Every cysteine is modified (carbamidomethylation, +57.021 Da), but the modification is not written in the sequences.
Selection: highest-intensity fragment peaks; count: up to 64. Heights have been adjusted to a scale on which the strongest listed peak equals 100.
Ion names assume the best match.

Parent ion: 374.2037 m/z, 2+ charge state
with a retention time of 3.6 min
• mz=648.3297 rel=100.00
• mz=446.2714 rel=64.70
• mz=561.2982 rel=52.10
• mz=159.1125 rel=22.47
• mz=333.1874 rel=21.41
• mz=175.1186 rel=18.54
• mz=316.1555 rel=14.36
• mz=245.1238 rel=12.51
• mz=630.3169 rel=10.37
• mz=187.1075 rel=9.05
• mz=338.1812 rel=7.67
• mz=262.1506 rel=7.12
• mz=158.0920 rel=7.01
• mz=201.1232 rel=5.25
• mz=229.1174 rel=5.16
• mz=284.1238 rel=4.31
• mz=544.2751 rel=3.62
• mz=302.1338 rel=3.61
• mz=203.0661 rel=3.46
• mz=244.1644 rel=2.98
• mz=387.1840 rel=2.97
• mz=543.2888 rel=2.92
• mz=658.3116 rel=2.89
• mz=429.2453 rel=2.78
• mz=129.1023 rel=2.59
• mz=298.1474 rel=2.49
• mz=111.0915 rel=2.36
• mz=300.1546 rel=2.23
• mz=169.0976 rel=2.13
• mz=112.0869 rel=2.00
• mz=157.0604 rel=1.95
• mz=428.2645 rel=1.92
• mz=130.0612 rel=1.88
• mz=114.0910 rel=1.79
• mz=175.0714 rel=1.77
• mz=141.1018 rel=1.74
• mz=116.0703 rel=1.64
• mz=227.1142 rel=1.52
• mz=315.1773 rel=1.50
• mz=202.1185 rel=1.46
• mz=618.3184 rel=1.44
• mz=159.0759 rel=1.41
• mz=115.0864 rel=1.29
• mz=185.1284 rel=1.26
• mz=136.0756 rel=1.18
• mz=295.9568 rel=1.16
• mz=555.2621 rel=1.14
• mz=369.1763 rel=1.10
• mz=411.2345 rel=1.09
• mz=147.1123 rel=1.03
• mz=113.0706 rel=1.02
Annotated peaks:
* 175.1186 = y1
* 262.1506 = y2
* 333.1874 = y3
* 446.2714 = y4
* 561.2982 = y5
* 648.3297 = y6
* 187.1075 = b2
* 302.1338 = b3
* 158.0920 = y1-NH3
* 245.1238 = y2-NH3
* 315.1773 = y3-H2O
* 428.2645 = y4-H2O
* 429.2453 = y4-NH3
* 543.2888 = y5-H2O
* 544.2751 = y5-NH3
* 630.3169 = y6-H2O
* 169.0976 = b2-H2O
* 284.1238 = b3-H2O
* 159.1125 = a2
* 159.0759 = internal-AS
* 175.0714 = internal-SD-CO
* 185.1284 = internal-LA
* 201.1232 = internal-DL-CO
* 203.0661 = internal-SD
* 229.1174 = internal-DL
* 300.1546 = internal-DLA
* 387.1840 = internal-SDLA
* 112.0869 = R-NH3 immonium
Candidate: VSDLASR (99%)
Mods: none
Molecular formula: C30H54N10O12
Monoisotopic mass: 746.3923 Da
Precursor neutral mass: 746.393 Da
Residues the ladder does not order: none

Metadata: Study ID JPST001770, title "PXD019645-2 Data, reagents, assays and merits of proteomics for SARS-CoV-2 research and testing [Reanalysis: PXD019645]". For digestion, trypsin was used. Instrument | Orbitrap Fusion Lumos.